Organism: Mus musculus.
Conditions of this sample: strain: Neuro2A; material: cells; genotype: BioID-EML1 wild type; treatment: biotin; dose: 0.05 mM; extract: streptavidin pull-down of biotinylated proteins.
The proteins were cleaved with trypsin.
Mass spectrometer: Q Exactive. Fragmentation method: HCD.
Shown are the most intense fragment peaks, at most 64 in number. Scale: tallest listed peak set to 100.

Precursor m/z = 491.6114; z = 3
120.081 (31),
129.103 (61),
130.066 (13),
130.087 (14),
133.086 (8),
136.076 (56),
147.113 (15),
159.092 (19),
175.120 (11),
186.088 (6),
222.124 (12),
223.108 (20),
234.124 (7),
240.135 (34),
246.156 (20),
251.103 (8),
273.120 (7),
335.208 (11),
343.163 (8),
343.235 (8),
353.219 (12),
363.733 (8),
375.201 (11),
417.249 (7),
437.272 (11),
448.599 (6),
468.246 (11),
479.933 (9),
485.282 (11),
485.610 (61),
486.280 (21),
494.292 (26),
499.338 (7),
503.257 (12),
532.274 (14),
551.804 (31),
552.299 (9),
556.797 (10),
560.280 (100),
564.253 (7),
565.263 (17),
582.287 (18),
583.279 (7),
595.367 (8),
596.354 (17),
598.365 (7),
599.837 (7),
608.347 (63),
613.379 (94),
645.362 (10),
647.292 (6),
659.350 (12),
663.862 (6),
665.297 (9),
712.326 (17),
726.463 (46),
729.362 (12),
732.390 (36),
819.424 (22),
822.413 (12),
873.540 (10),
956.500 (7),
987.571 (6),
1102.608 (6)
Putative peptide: EKLDNFINRPVK (0.99)
Formula: C66H109N19O19 | Calculated mass: 1471.8147 Da | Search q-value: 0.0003 | Source protein: Bifunctional ligase/repressor BirA (birA, P06709) | Termini: one end was not made by the enzyme
Interpreted peaks: 613.379: y5+, 608.347: y10++, 129.103: y1-H2O+, 485.610: precursor-H2O+++, 726.463: y6+, 240.135: b2-H2O+, 120.081: imm F, 551.804: y9++, 494.292: y8++, 582.287: b5-H2O+, 596.354: y5-NH3+, 147.113: y1+, 130.087: y1-NH3+, 729.362: b6-H2O+, 353.219: b3-H2O+, 437.272: y7++, 375.201: int NFI, 468.246: b4-H2O+, 873.540: y7+, 556.797: b9-H2O++, 343.235: y3+, 363.733: y6++, 343.163: int LDN, 499.338: y4+, 599.837: y10-NH3++, 583.279: b5-NH3+, 663.862: b11++, 448.599: y11+++, 987.571: y8+, 1102.608: y9+